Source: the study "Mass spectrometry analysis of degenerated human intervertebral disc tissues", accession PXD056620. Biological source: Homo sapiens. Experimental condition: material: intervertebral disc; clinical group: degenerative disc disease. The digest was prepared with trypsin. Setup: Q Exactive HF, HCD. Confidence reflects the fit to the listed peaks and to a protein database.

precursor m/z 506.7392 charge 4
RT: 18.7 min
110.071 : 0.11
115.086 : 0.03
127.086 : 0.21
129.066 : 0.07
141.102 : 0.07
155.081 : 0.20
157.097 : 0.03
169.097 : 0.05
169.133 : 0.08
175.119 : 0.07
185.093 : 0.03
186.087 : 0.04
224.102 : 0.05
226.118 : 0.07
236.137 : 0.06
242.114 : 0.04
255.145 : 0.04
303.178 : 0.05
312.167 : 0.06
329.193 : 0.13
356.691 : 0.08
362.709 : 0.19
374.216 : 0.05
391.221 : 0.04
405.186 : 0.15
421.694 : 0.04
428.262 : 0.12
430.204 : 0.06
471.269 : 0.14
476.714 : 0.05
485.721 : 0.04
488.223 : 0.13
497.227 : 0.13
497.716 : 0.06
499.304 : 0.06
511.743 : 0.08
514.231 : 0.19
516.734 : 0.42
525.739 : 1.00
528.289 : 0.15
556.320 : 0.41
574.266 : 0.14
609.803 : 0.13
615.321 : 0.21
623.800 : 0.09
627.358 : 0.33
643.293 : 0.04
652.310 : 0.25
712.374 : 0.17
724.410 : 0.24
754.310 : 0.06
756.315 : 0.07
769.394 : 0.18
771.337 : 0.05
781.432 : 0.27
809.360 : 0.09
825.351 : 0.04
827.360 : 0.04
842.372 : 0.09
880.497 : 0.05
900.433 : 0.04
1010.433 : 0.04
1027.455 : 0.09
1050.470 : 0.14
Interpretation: QGDRGEAGAQGPMGPSGPAGAR
Confidence: 99%
Alternatives: none in contention
Formula: C80H130N30O30S
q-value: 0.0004
Protein: Collagen alpha-1(II) chain (COL2A1, P02458)
Residues: 1085-1106
Observed mass: 2022.928 Da
Annotated peaks:
y1: 175.119
y3: 303.178
y4: 374.216
y5: 471.269
y5^2: 236.137
y6: 528.289
y7: 615.321
y8: 712.374
y8^2: 356.691
y9: 769.394
y10: 900.433
b2: 186.087
b8: 771.337
b9: 842.372
b9^2: 421.694
b10^2: 485.721
b11: 1027.455
b8-NH3: 754.310
b9-NH3: 825.351
b10-H2O^2: 476.714
b11-NH3: 1010.433
internal GPS-H2O: 224.102
internal GPA: 226.118
internal GPS: 242.114